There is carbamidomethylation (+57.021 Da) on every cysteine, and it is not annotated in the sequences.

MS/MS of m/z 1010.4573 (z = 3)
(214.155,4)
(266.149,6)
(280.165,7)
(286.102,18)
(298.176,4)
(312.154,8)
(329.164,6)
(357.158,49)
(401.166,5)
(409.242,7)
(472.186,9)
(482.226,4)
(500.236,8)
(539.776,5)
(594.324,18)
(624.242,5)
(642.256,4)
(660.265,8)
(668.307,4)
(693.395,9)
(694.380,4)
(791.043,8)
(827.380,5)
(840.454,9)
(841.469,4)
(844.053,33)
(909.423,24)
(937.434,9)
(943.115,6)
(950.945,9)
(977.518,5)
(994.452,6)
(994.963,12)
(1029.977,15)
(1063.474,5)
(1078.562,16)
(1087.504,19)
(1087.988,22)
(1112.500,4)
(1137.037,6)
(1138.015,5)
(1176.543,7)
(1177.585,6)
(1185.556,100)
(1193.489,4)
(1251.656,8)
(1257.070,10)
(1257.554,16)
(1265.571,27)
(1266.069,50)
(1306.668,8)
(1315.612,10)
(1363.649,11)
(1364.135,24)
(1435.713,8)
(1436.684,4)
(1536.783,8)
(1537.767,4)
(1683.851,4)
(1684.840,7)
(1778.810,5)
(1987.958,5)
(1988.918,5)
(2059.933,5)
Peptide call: DSTPVCPVDASGCFTEEVTHFVGQYVK (prob. 0.99)
Chemical formula: C132H197N33O45S2 | Calculated mass: 3028.3583 Da | Matched intensity: 69% | Backbone bonds with an ion: 19 of 26 | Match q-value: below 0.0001 | Protein match: Isoleucine--tRNA ligase, cytoplasmic (Iars1, G3HP24) | Location: 345-371 | Protein's organism: Cricetulus griseus | Order not shown by the fragments: D1-T3, G12-C13, E17-V18, G23-Q24, Y25-K27
Fragment matches: y21++ at 1185.556 | y22++ M+1 at 1266.069 | int(PVC) at 357.158 | y22++ at 1265.571 | y24+++ at 909.423 | y19++ at 1087.504 | y5 at 594.324 | b3-H2O at 286.102 | y9 at 1078.562 | y18++ at 1029.977 | y24++ at 1363.649 | y22-NH3++ at 1257.070 | y7 at 840.454 | y16++ at 950.945 | y6 at 693.395 | int(CPVD) at 472.186 | int(PVD) at 312.154 | b6 at 660.265 | y11 at 1306.668 | y13 at 1536.783 | y12 at 1435.713 | b5 at 500.236 | y3 at 409.242 | y21-H2O++ at 1176.543 | int(TPV-H2O) at 280.165 | y14 M+1 at 1684.840 | y17++ at 994.452 | y20++ at 1137.037 | y8 at 977.518 | y17 at 1987.958 | b4 at 401.166 | int(PVCPVD) at 668.307 | y14 at 1683.851 | b5-H2O at 482.226 | b6-H2O at 642.256 | int(TPV) at 298.176

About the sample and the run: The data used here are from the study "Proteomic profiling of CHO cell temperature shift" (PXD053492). The sample comes from Cricetulus griseus. Sample conditions: strain: CHO-K1 (monoclonal antibody producing); material: cells; medium: SFM-II; treatment: 37 °C (no shift). The enzyme used for digestion was trypsin. The measurements used Orbitrap Eclipse as the mass spectrometer and HCD for fragmentation.